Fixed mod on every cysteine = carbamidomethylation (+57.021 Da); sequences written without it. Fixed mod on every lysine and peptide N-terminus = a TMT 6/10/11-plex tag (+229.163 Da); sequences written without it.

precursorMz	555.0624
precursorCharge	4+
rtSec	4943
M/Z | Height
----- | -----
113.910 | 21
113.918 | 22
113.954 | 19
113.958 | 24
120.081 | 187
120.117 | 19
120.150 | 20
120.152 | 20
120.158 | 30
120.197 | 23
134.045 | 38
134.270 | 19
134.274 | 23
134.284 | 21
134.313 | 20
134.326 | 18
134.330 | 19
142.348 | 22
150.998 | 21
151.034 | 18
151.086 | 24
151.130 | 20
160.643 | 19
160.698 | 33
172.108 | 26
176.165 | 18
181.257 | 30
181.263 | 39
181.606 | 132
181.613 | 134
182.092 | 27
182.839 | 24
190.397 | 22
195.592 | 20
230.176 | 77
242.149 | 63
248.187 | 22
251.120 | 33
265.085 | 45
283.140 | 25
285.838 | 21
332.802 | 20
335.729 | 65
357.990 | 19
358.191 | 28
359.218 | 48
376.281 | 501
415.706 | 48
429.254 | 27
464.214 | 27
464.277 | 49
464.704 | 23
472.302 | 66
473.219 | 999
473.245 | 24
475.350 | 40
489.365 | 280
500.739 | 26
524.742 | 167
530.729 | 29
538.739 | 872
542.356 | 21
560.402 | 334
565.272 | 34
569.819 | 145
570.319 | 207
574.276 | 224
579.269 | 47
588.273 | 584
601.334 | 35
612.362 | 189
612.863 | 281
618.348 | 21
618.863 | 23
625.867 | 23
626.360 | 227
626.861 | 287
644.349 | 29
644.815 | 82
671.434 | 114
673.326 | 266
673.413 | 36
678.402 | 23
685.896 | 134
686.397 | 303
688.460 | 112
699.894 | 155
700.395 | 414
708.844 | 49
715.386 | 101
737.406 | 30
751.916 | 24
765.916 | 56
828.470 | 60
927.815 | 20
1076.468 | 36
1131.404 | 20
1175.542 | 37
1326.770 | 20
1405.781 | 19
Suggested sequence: YAHNDDMVIGAIQAIK
P(correct): 0.99
Formula: C93[13C]8H163N23[15N]2O28S | Theoretical neutral mass: 2216.2029 Da | Mass error: +7.9 ppm | Backbone bonds with an ion: 14 of 15 | Protein: Galactofuranose-binding protein YtfQ (ytfQ, P39325) | Cleavage: one end was not made by the enzyme | Residues whose order the peaks leave open: Y1-A2
Labelled peaks: 242.149 is internal IQ | 358.191 is b4^2 | 376.281 is y1 | 415.706 is b5^2 | 464.214 is b6-H2O^2 | 464.277 is b2 | 464.704 is b6-NH3^2 | 473.219 is b6^2 | 489.365 is y2 | 538.739 is b7^2 | 560.402 is y3 | 579.269 is b8-H2O^2 | 588.273 is b8^2 | 601.334 is b3 | 644.815 is b9^2 | 671.434 is y4-NH3 | 673.326 is b10^2 | 685.896 is y11-NH3^2 | 688.460 is y4 | 708.844 is b11^2 | 715.386 is b4 | 1076.468 is b7 | 1175.542 is b8

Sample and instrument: Sample from Escherichia coli. Recorded for this sample: strain: DH5-alpha; material: cell lysate digest; medium: LB broth. Cleaved with trypsin. Spectra were recorded on Orbitrap Fusion using HCD fragmentation.